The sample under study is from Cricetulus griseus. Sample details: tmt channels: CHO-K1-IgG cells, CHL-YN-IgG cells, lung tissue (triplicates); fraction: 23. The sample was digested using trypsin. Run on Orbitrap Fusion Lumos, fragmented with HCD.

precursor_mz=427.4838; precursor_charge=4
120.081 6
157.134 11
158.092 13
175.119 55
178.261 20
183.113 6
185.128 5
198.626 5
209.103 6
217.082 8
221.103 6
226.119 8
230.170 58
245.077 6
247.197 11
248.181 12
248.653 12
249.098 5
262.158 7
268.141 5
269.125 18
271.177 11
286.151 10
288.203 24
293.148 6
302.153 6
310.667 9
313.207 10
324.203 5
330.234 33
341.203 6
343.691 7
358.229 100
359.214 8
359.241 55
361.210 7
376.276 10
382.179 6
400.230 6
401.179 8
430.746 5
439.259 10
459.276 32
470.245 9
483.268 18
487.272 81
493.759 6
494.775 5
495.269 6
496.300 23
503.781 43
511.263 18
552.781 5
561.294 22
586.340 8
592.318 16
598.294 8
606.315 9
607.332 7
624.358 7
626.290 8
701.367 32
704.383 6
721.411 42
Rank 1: [TMT6plex]-QEVDERPQHALR [very high, 99%]
Mods: a TMT 6/10/11-plex tag on the N-terminus; Molecular formula: C69[13C]4H120N23[15N]O23; Explained intensity: 78%; Protein match: Phosphatidylethanolamine-binding protein 1 (Pebp1, A0A8C2MPJ6); Protein positions: 15-26; Taxon: Cricetulus griseus; Measured neutral mass: 1705.906 Da; Specificity: one end was not made by the enzyme; Stretches of unproven order: none
Matched peaks:
b1 358.23
b2 487.27
whole tag 230.17
y1 175.12
y3 359.24
y8^2 503.78
y6 721.41
a1 330.23
b4 701.37
a2 459.28
y2 288.20
y4 496.30
y9^2 561.29
internal-ERPQ 511.26
y1-NH3 158.09
y4^2 248.65
internal-AL-CO 157.13
y2-NH3 271.18
y7^2 439.26
internal-ER 286.15
b2-NH3 470.25
b8^2 606.32
internal-DER 401.18
internal-DE-CO 217.08
internal-PQ 226.12
b3 586.34
y6^2 361.21
y5 624.36
y5-NH3 607.33
internal-HA 209.10
y6-NH3 704.38
y8-NH3^2 495.27
internal-DE 245.08
b6^2 493.76
y7-NH3^2 430.75
internal-ER-H2O 268.14
y9-NH3^2 552.78
internal-AL 185.13
y8-H2O^2 494.78